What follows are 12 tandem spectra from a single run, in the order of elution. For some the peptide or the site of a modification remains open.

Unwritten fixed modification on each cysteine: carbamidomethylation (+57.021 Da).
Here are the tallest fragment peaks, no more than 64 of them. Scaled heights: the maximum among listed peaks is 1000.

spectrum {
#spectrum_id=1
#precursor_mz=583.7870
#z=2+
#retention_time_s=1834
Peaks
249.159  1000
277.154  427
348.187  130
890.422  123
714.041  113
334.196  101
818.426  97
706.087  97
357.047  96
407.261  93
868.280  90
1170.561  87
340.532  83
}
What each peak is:
890.42 → y9
277.15 → b2 +YL
348.19 → b3 +A
249.16 → a2
Candidate: YLAADKDGNVT
ID confidence: 60%

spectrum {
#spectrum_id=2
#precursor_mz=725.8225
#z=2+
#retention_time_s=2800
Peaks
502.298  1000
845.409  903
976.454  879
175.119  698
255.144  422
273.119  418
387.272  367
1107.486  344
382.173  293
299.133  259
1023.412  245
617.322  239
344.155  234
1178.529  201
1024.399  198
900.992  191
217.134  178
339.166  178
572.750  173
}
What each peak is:
175.12 → y1 +R
387.27 → y3 +LV
502.30 → y4 +D
617.32 → y5 +N[+0.9840]
845.41 → y7 +NN
976.45 → y8 +M
1107.49 → y9 +M
1178.53 → y10 +A
273.12 → b3 +ASN
344.16 → b4 +A
Candidate: ASNAMMNNN[+0.9840]DLVR
ID confidence: 98%
Theoretical neutral mass: 1449.6340 Da
Intensity explained: 71%
Backbone bonds with an ion: 8 of 12
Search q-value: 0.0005
Species: Homo sapiens
Residues whose order the peaks leave open: A1-N3, L11-V12

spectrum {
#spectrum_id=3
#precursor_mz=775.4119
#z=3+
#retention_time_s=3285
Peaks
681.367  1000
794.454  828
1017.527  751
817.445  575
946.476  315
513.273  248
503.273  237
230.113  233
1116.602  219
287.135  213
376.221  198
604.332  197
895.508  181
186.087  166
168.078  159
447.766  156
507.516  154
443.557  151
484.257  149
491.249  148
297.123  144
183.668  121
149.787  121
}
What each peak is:
376.22 → y4
491.25 → y5 +D
604.33 → y6 +L
817.45 → y9 +GGV
946.48 → y10 +E
1017.53 → y11 +A
1116.60 → y12 +V
513.27 → b5
681.37 → b7 +PA
794.45 → b8 +I
895.51 → b9 +T
503.27 → b10-H2O++
186.09 → int. QG
230.11 → int. TQ
287.14 → int. TQG
Candidate: RPTSAPAITQGQVAEGGVLDASAK
ID confidence: 90%
Theoretical neutral mass: 2323.2132 Da
Intensity explained: 83%
Backbone bonds with an ion: 11 of 23
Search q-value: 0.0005
Species: Homo sapiens
Residues whose order the peaks leave open: R1-A5, P6-A7, Q10-Q12, G16-V18, A21-K24

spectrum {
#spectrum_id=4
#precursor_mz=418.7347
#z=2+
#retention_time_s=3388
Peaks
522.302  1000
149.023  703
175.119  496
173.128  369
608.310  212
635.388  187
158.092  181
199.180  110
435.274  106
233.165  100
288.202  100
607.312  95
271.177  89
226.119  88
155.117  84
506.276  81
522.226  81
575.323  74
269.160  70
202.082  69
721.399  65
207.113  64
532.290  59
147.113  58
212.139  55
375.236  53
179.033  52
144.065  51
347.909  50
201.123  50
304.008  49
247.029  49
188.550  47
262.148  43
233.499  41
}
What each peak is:
175.12 → y1 +R
288.20 → y2 +L
435.27 → y3 +F
522.30 → y4 +S
635.39 → y5 +L
202.08 → b3 +GGS
158.09 → y1-NH3
271.18 → y2-NH3
173.13 → int. SL-CO
201.12 → int. SL
Candidate: GGSLSFLR
ID confidence: 99%
Theoretical neutral mass: 835.4552 Da
Intensity explained: 52%
Backbone bonds with an ion: 5 of 7
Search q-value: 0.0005
Species: Homo sapiens
Residues whose order the peaks leave open: G1-S3

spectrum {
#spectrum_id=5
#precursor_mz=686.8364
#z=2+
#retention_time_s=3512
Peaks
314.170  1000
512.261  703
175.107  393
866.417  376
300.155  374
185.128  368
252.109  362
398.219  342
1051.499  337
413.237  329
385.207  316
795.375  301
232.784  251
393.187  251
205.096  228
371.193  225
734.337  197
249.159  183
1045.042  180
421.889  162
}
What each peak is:
175.11 → y2 +VG
398.22 → b3 +FLH
512.26 → b4 +N
795.38 → b7 +PDA
866.42 → b8 +A
1051.50 → b10 +QG
Candidate: FLHNPDAAQGFVG
ID confidence: 99%
Theoretical neutral mass: 1371.6571 Da
Intensity explained: 36%
Backbone bonds with an ion: 6 of 12
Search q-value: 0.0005
Species: Homo sapiens
Residues whose order the peaks leave open: F1-H3, P5-A7, Q9-G10, V12-G13

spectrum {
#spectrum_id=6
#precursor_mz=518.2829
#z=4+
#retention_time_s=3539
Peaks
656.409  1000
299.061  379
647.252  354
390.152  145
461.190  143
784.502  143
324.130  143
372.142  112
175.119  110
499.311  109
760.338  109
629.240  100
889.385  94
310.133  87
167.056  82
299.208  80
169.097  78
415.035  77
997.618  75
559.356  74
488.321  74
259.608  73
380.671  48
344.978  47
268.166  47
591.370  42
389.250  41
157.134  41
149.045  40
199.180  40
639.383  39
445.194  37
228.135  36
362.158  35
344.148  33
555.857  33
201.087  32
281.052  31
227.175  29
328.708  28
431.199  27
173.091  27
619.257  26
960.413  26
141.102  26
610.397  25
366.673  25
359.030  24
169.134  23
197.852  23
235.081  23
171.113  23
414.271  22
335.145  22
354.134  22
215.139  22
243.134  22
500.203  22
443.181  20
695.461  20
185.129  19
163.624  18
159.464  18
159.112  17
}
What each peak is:
175.12 → y1 +R
389.25 → y3 +LT
488.32 → y4 +V
559.36 → y5 +A
656.41 → y6 +P
328.71 → y6++
784.50 → y7 +K
997.62 → y10 +GGV
499.31 → y10++
555.86 → y11++ +L
591.37 → y12++ +A
390.15 → b3 +[+27.9949]-HSH
461.19 → b4 +A
259.61 → b5++ +G
647.25 → b6 +E
324.13 → b6++
760.34 → b7 +L
380.67 → b7++
889.39 → b8 +E
445.19 → b8++
960.41 → b9 +A
639.38 → y6-NH3
235.08 → b2-H2O
372.14 → b3-H2O
443.18 → b4-H2O
500.20 → b5-H2O
629.24 → b6-H2O
362.16 → a3
619.26 → a6
141.10 → int. PA-CO
157.13 → int. AL-CO
169.10 → int. PA
171.11 → int. LG
173.09 → int. EA-CO
185.13 → int. AL
201.09 → int. EA
215.14 → int. LT
228.14 → int. LGG
243.13 → int. EL
268.17 → int. PAV
Candidate: [+27.9949]-HSHAGELEALGGVKPAVLTR
ID confidence: 85%
Theoretical neutral mass: 2069.1018 Da
Intensity explained: 75%
Backbone bonds with an ion: 14 of 19
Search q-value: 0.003
Species: Homo sapiens
Residues whose order the peaks leave open: H1-H3, G11-V13, L18-T19

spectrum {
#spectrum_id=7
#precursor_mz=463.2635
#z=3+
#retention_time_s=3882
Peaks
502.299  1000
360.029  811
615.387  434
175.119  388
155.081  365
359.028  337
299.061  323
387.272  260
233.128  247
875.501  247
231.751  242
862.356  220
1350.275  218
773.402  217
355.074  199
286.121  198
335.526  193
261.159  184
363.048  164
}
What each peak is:
175.12 → y1 +R
387.27 → y3 +IV
502.30 → y4 +D
615.39 → y5 +L
875.50 → y7 +PY
773.40 → b7
155.08 → int. PG
286.12 → int. PGM
Candidate: VKPGMPYLDIVR
ID confidence: 90%
Theoretical neutral mass: 1386.7693 Da
Intensity explained: 50%
Backbone bonds with an ion: 5 of 11
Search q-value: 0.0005
Species: Homo sapiens
Residues whose order the peaks leave open: V1-M5, P6-Y7, I10-V11

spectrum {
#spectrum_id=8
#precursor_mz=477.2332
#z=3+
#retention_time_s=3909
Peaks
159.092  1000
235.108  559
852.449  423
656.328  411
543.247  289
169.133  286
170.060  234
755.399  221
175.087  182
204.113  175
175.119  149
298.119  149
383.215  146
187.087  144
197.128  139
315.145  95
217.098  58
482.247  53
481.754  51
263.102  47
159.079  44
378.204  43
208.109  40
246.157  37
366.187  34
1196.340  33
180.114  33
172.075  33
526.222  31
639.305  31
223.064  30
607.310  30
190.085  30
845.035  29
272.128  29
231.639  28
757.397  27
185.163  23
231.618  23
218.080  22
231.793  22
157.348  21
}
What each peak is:
175.12 → y1 +R
246.16 → y2 +A
383.22 → y3 +H
543.25 → y4 +C
272.13 → y4++
656.33 → y5 +I
755.40 → y6 +V
378.20 → y6++
852.45 → y7 +P
263.10 → b2 +DF
366.19 → y3-NH3
526.22 → y4-NH3
639.31 → y5-NH3
482.25 → y8-NH3++
235.11 → a2
169.13 → int. PV-CO
197.13 → int. PV
315.15 → int. WQ
159.09 → imm W
Candidate: DFWQPVICHAR via the M+1 peak
ID confidence: 99%
Theoretical neutral mass: 1427.6768 Da
Intensity explained: 73%
Backbone bonds with an ion: 8 of 10
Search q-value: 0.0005
Species: Homo sapiens
Residues whose order the peaks leave open: D1-F2, W3-Q4

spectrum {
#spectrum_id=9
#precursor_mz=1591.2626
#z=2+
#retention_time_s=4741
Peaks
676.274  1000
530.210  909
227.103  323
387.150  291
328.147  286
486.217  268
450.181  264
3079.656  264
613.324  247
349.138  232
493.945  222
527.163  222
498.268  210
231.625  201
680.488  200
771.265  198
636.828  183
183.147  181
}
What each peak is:
349.14 → y3 +SDQ
450.18 → y4 +T
676.27 → y6 +PE
387.15 → b4
486.22 → b5 +V
328.15 → int. PET
530.21 → int. PETSD
Candidate: SPSDVKPLPSPDTDVPLSSVEIENPETSDQ via the M+2 peak
ID confidence: 60%

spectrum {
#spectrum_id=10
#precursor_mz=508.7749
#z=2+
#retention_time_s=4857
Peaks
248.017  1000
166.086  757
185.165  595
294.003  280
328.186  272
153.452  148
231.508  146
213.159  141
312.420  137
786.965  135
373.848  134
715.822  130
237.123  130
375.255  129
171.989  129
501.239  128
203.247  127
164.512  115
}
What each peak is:
166.09 → y1 +F
237.12 → y2 +A
213.16 → b2 +VI
328.19 → b3 +D
185.17 → a2
Candidate: VIDLPGGGAAF
ID confidence: 75%

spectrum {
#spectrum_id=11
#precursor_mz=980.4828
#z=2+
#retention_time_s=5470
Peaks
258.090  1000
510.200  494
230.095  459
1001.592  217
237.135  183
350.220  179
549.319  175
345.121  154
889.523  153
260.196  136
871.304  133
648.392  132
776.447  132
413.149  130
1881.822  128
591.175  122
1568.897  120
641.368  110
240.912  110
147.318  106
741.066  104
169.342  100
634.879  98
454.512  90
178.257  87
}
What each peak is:
413.15 → y3 +CSF
510.20 → y4 +P
237.14 → b2 +VH
350.22 → b3 +L
549.32 → b5 +AQ
648.39 → b6 +V
776.45 → b7 +Q
889.52 → b8 +I
345.12 → int. PCS
Candidate: VHLAQVQIEGDFLPCSF
ID confidence: 99%
Theoretical neutral mass: 1958.9560 Da
Intensity explained: 36%
Backbone bonds with an ion: 8 of 16
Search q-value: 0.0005
Species: Homo sapiens
Residues whose order the peaks leave open: V1-H2, A4-Q5, E9-L13, C15-F17

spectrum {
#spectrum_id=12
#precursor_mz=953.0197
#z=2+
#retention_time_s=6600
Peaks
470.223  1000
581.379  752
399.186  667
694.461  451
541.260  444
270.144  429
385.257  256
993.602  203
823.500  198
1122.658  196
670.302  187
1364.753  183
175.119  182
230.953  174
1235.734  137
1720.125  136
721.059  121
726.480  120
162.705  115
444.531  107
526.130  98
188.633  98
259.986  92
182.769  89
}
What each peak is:
175.12 → y1 +R
385.26 → y3 +PI
581.38 → y5 +PV
694.46 → y6 +L
823.50 → y7 +E
993.60 → y9 +AV
1122.66 → y10 +E
1235.73 → y11 +L
270.14 → b2 +[+27.9949]-LQ
399.19 → b3 +E
470.22 → b4 +A
541.26 → b5 +A
670.30 → b6 +E
Candidate: [+27.9949]-LQEAAELEAVELPVPIR
ID confidence: 90%
Theoretical neutral mass: 1904.0255 Da
Intensity explained: 79%
Backbone bonds with an ion: 12 of 16
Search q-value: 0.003
Species: Homo sapiens
Residues whose order the peaks leave open: L1-Q2, A9-V10, P13-V14, P15-I16

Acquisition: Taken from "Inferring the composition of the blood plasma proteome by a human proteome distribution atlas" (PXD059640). Sample from Homo sapiens. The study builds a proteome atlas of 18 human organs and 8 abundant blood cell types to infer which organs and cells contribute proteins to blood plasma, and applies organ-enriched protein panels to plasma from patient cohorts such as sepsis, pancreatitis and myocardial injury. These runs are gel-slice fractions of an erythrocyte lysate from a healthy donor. Proteolytic enzyme: trypsin. Instrument: Q Exactive (fragmentation by HCD).